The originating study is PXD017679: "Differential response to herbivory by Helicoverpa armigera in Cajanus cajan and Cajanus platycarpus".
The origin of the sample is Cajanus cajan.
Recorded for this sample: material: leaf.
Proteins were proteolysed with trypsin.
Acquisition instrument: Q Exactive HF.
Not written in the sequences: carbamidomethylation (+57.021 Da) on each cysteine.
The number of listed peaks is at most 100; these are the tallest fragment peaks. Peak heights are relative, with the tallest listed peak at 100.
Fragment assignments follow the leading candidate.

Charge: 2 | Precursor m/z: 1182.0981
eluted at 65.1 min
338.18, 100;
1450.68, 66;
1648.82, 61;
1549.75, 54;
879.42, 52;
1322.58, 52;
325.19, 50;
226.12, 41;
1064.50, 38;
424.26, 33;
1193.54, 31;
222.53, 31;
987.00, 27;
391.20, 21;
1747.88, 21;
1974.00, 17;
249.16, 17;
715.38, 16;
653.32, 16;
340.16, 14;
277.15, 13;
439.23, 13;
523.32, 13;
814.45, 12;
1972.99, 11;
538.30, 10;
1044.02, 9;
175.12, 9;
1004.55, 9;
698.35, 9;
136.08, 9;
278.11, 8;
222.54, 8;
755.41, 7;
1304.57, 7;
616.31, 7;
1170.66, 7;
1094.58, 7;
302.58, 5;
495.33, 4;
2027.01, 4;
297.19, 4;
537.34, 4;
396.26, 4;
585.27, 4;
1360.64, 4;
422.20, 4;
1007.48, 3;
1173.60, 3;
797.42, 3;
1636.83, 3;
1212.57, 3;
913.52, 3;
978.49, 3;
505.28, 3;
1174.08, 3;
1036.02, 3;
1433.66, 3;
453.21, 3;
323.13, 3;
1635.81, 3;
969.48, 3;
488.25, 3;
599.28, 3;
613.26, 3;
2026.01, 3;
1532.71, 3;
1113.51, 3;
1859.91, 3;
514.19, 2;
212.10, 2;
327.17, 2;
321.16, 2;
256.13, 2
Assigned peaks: y1 = 175.12, y2 = 338.18, y3 = 453.21, y5 = 653.32, y7 = 879.42, y8 = 1007.48, y9 = 1064.50, y10 = 1193.54, y11 = 1322.58, y12 = 1450.68, y13 = 1549.75, y14 = 1648.82, y15 = 1747.88, y17 = 1972.99, y17++ = 987.00, y18++ = 1044.02, b2 = 277.15, b3 = 391.20, b4 = 488.25, b5 = 616.31, b6 = 715.38, b7 = 814.45, b8 = 913.52, b10 = 1170.66, b18 = 2026.01, y2-NH3 = 321.16, y11-H2O = 1304.57, y12-NH3 = 1433.66, y13-NH3 = 1532.71, y17-NH3++ = 978.49, b5-NH3 = 599.28, b6-NH3 = 698.35, b7-NH3 = 797.42, a2 = 249.16, NP internal = 212.10, PQ internal = 226.12, YN internal = 278.11, PQV internal = 325.19, NPQ internal = 340.16, PQVV internal = 424.26, NPQV internal = 439.23, PQVVV internal = 523.32, imm(Y) = 136.08, y17 M+1 = 1974.00, b18 M+1 = 2027.01
Ranking: {"IYNPQVVVKEEGQPESLDYR": "near certain, 99%"}
PTMs: none | Precursor mass error: +0.5 ppm | Explained intensity: 86% | Backbone bonds with an ion: 16 of 19 | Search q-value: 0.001 | Protein match: inorganic diphosphatase (KK1_029858, A0A151S0Z7) | Neutral mass: 2362.182 Da